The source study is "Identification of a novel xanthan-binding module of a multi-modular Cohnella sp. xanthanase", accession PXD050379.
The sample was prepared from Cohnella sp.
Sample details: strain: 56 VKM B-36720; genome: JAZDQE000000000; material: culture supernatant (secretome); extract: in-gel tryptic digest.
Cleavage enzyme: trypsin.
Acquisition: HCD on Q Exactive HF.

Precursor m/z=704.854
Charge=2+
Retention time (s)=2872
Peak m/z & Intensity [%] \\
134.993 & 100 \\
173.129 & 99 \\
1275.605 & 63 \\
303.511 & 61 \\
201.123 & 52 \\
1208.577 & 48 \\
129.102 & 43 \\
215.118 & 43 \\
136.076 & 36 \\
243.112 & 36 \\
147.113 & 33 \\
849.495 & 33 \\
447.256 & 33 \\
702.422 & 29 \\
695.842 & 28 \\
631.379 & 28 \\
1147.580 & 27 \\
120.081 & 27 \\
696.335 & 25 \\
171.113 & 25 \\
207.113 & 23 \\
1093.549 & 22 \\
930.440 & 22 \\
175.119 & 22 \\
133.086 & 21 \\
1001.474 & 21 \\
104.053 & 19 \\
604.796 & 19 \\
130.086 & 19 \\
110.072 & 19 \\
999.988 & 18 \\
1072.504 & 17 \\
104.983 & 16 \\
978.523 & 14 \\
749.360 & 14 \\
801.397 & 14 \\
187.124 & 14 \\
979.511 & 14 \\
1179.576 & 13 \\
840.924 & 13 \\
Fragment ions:
120.08 → immonium F
129.10 → y1-H2O
130.09 → y1-NH3
147.11 → y1
171.11 → int. LG
173.13 → a2
201.12 → b2
447.26 → y4
604.80 → y11^2+
631.38 → y6
695.84 → precursor-H2O^2+
696.34 → precursor-NH3^2+
702.42 → y7
849.50 → y8
978.52 → y9
1001.47 → b10-H2O
1093.55 → y10
1147.58 → b11
1208.58 → y11
Possible peptides:
1. SLDDEFAALGKDK (prob. 99%)
Formula: C61H97N15O23; Calculated mass: 1407.6882 Da; Intensity explained: 51%; Backbone bonds with an ion: 9 of 12; Order taken from the database: S1-L2, A8-L9, G10-K11